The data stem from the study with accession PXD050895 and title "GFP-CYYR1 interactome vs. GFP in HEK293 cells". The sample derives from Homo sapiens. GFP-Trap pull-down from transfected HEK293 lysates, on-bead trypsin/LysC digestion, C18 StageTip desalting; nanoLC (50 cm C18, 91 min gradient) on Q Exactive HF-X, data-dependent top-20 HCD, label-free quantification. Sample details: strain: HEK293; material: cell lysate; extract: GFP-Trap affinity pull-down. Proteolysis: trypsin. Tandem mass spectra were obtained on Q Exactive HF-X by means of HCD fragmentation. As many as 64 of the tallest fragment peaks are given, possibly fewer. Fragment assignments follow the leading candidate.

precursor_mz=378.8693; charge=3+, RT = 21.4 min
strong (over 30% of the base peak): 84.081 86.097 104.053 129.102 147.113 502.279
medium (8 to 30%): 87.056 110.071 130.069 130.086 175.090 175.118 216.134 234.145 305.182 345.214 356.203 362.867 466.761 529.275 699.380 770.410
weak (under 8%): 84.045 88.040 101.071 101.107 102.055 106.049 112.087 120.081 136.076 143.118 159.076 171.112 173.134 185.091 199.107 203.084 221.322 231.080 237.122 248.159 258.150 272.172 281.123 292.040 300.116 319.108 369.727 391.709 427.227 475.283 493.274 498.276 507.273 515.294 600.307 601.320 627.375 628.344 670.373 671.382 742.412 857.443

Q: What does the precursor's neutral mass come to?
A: (m/z − 1.00728) × 3 = 1133.586 Da.

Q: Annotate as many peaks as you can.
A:
84.081 → imm K-NH3
88.040 → imm D
101.107 → imm K
104.053 → imm M
112.087 → imm R-NH3
129.102 → y1-H2O
130.086 → y1-NH3
143.118 → internal-AV-CO
147.113 → y1
159.076 → internal-AS
171.112 → internal-AV
175.090 → a2
203.084 → b2
216.134 → y2-H2O
234.145 → y2
305.182 → y3
466.761 → y9++
475.283 → y5
493.274 → y10-H2O++
502.279 → y10++

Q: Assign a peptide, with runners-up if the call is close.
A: MASRVDAVASK
Assignment confidence: very high, 99%

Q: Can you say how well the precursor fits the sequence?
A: -0.2 ppm, based on a calculated m/z of 378.8694.

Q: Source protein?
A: Charged multivesicular body protein 1a (CHMP1A, Q9HD42), residues 65 to 75.

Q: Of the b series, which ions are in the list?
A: b2.

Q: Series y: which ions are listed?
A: y1, y2, y3, y5, y9 and y10.